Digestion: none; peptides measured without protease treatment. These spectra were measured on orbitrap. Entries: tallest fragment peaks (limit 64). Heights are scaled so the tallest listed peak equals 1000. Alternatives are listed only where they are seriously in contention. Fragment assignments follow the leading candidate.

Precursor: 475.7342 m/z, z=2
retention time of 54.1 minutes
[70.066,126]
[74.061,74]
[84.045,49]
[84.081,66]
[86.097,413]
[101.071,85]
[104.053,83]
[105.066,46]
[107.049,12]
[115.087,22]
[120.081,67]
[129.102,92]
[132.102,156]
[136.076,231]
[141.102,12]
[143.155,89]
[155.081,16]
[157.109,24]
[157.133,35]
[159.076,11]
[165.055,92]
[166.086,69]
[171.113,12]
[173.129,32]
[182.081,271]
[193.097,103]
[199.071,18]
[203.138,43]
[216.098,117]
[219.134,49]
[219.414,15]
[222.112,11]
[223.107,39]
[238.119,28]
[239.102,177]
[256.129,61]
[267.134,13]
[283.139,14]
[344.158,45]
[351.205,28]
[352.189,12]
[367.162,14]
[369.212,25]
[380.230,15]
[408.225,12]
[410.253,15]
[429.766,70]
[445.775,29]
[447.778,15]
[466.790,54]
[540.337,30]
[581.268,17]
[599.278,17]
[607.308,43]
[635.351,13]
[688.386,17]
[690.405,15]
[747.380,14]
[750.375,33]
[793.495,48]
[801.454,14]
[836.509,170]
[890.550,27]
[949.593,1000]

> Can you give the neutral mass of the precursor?
949.454 Da, from (m/z − 1.00728) × 2.

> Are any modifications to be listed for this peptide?
No modification to report.

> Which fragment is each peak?
182.081 is y1, 239.102 is y2, 352.189 is y3, 607.308 is y6, 216.098 is b2, 344.158 is b3, 599.278 is b6, 199.071 is b2-NH3, 581.268 is b6-H2O, 238.119 is int. PGT-H2O, 256.129 is int. PGT, 283.139 is int. QPG, 369.212 is int. PGTL, 70.066 is immonium P, 74.061 is immonium T, 84.045 is immonium Q-NH3, 86.097 is immonium L/I, 101.071 is immonium Q, 136.076 is immonium Y

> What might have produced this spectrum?
#1 SQQPGTLGY [firm]

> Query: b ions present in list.
b2, b3 and b6.

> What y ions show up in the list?
y1, y2, y3 and y6.